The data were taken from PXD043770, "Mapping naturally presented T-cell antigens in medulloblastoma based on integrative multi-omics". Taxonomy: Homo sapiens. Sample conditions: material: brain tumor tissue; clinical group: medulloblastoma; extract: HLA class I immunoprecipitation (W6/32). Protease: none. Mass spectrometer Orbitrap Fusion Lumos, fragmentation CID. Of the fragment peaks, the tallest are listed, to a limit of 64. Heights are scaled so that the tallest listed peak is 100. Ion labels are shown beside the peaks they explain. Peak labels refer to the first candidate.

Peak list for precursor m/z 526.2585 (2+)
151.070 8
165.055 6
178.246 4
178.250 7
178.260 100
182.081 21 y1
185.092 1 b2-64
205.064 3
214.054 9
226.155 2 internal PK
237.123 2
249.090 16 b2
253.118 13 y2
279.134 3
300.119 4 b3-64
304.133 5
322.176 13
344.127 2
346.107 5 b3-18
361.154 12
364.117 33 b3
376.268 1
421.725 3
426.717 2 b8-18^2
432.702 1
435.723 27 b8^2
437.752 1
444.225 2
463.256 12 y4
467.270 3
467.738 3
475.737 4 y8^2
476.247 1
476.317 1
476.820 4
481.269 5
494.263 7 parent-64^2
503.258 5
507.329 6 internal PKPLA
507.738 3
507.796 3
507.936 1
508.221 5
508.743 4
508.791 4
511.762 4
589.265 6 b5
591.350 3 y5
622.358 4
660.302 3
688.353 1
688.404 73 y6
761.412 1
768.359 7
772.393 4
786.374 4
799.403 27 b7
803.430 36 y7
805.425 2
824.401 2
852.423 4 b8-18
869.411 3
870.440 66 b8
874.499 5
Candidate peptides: {"TM(ox)DPKPLAY": "very strong"}
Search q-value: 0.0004 | Protein's organism: Homo sapiens | Observed mass: 1050.502 Da | Order not shown by the fragments: P6-L7